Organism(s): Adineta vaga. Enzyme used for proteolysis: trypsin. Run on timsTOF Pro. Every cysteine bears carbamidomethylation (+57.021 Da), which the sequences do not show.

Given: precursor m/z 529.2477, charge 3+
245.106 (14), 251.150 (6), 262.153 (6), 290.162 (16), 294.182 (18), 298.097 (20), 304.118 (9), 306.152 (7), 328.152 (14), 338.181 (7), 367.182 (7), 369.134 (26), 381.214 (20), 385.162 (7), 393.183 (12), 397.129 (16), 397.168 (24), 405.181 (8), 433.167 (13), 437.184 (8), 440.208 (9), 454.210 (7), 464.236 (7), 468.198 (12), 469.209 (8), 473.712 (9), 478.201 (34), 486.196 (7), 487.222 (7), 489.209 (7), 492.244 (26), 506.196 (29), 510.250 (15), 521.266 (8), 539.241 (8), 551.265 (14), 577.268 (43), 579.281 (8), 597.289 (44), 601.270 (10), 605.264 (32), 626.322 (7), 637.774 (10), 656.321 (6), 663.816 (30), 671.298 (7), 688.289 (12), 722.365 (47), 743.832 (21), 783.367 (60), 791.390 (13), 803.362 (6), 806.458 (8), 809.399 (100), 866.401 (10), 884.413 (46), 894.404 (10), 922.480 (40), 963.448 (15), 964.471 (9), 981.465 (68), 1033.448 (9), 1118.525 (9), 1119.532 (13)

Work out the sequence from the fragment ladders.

In neutral form, the 3+ precursor at m/z 529.2477 has a mass of 1584.721 Da.

y ladder, starting at 19.018 for water plus a proton, read from the C-terminus:
y2 294.182: +275.164 = maybe F + K; order not shown
y3 381.214: +87.032 = S
y4 510.250: +129.036 = E
y5 597.289: +87.039 = S
y6 783.367: +186.078 = W
y7 884.413: +101.046 = T
y8 981.465: +97.052 = P
y9 1118.525: +137.060 = H
Last y ion to whole peptide (MH+): 467.20 = a gap, left open

b series | from N-terminus | start H+ (1.007):
b? 397.168: +396.161 = a gap, left open
b? 468.198: +71.030 = A
b? 605.264: +137.066 = H
b? 803.362: +198.098 = maybe P + T; order not shown

Reading, N- to C-terminus: [gap 396.161]AHPTWSES[gap 275.164] (unresolved stretches are given as masses).

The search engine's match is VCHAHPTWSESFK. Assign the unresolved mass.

- VC(cam)H: calculated 396.158, observed 396.161
- FK: calculated 275.163, observed 275.164
The whole peptide comes to 1584.714 Da, against 1584.721 measured.

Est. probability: 99%
Explained peaks: 294.182 y2, 381.214 y3, 510.250 y4, 597.289 y5, 783.367 y6, 884.413 y7, 981.465 y8, 1118.525 y9, 663.816 y11²⁺, 743.832 y12²⁺, 397.168 b3, 468.198 b4, 605.264 b5, 803.362 b7, 492.244 y4-H2O, 579.281 y5-H2O, 866.401 y7-H2O, 963.448 y8-H2O, 393.183 b7-H2O²⁺, 637.774 b11-H2O²⁺, 440.208 a4, 577.268 a5, 298.097 internal CH, 369.134 internal CHA, 506.196 internal CHAH, 688.289 internal PTWSES